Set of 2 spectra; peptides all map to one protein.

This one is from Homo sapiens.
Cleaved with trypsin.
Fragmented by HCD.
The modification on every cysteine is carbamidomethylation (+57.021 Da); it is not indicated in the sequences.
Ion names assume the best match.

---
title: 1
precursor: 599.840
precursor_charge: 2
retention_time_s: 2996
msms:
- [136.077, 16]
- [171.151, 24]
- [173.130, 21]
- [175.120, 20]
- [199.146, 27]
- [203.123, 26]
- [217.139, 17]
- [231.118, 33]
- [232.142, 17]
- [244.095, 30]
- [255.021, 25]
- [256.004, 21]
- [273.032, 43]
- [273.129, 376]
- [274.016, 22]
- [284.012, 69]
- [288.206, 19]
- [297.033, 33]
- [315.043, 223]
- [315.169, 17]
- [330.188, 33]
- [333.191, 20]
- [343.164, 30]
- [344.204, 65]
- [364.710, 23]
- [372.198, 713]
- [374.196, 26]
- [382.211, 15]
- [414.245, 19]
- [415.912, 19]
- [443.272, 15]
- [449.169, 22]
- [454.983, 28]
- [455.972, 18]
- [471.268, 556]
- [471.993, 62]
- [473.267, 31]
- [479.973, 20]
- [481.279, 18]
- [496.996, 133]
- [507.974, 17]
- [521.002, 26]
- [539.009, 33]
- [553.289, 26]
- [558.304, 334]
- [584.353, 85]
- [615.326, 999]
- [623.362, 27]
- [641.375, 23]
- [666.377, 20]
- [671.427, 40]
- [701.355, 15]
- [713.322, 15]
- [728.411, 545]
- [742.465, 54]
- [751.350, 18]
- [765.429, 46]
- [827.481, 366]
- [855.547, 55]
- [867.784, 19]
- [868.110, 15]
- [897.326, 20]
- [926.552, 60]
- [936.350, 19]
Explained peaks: 175.120 y1 +R, 232.142 y2 +G, 333.191 y3 +T, 558.304 y5 +PQ, 615.326 y6 +G, 728.411 y7 +L, 364.710 y7^2, 827.481 y8 +V, 414.245 y8^2, 926.552 y9 +V, 273.129 b2 +(ac)-VM, 372.198 b3 +V, 471.268 b4 +V, 584.353 b5 +L, 641.375 b6 +G, 623.362 b6-18, 344.204 a3, 443.272 a4, 171.151 int VV-28, 199.146 int VV, 203.123 int MV-28, 231.118 int MV, 330.188 int MVV
What it could be:
1) (ac)-VMVVLGPQTGR [high, 99%]

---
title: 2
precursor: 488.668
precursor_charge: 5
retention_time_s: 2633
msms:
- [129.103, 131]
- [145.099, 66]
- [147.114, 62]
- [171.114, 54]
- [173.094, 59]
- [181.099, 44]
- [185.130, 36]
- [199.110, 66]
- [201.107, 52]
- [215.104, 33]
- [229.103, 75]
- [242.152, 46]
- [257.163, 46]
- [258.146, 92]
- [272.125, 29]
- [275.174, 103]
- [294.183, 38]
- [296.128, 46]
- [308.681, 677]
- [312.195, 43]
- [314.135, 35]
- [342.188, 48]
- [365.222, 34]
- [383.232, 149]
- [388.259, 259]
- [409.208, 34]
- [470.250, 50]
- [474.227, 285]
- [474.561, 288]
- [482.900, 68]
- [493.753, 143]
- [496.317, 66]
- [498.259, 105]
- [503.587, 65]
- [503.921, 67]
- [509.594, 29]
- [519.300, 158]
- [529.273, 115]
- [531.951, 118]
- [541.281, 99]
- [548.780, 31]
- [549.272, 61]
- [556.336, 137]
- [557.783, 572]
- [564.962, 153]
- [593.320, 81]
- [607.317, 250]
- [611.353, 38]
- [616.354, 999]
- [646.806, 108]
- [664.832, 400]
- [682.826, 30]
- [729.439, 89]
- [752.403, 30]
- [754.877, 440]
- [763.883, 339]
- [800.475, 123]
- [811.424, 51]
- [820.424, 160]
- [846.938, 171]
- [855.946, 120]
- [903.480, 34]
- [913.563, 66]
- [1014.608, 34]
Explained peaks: 147.114 y1 +K, 275.174 y2 +Q, 388.259 y3 +I, 519.300 y4 +M, 616.354 y5 +P, 308.681 y5^2, 729.439 y6 +I, 365.222 y6^2, 800.475 y7 +A, 913.563 y8 +L, 1014.608 y9 +T, 556.336 y10^2 +P, 493.753 b8^2, 529.273 b9^2 +A, 557.783 b10^2 +G, 607.317 b11^2 +V, 664.832 b12^2 +D, 763.883 b14^2 +PT, 509.594 b14^3, 820.424 b15^2 +L, 855.946 b16^2 +A, 129.103 y1-18, 257.163 y2-18, 258.146 y2-17, 199.110 b2-17, 312.195 b3-17, 548.780 b10-18^2, 549.272 b10-17^2, 754.877 b14-18^2, 811.424 b15-18^2, 846.938 b16-18^2, 903.480 b17-18^2, 185.130 int LA, 201.107 int PM-28, 215.104 int VD, 229.103 int PM, 242.152 int IQ, 272.125 int GVD, 296.128 int DPT-18, 314.135 int DPT, 342.188 int IPM, 383.232 int PTLA, 470.250 int PMIQ, 496.317 int PTLAI
What it could be:
1) KSLEERENAGVDPTLAIPMIQK [high, 99%]

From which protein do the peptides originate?
G-patch domain and KOW motifs-containing protein (GPKOW, Q92917).

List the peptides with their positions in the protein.
KSLEERENAGVDPTLAIPMIQK (114-135), VMVVLGPQTGR (422-432).

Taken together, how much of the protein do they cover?
33 of 476 residues (7%).